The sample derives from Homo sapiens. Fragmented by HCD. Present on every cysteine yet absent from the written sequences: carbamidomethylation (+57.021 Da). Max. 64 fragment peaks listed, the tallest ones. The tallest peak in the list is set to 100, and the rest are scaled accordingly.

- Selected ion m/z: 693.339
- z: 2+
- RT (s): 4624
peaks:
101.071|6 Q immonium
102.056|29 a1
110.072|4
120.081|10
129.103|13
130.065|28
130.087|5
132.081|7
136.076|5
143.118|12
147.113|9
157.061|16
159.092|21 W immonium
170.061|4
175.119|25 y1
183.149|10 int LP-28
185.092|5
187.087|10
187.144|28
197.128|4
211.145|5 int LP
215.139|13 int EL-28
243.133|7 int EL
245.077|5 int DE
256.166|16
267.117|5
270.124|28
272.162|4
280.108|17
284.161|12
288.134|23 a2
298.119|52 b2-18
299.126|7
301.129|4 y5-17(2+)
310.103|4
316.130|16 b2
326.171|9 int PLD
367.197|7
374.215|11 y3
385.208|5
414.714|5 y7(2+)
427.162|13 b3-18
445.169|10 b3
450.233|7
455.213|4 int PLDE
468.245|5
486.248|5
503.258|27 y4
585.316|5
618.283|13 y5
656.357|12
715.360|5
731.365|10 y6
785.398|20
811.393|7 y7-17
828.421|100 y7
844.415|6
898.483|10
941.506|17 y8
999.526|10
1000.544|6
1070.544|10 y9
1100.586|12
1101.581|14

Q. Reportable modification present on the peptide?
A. No, nothing to report.

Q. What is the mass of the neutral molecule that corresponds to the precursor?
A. 1384.663 Da, obtained as 2 × (m/z − 1.00728).

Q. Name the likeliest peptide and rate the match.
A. EWELPLDEAQR, 99%

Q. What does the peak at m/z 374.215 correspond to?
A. The m/z 374.215 peak is y3, meaning the last 3 residues (AQR), charge 1+.

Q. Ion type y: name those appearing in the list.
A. y1, y3, y4, y5, y6, y7, y8 and y9.

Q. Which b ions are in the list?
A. b2 and b3.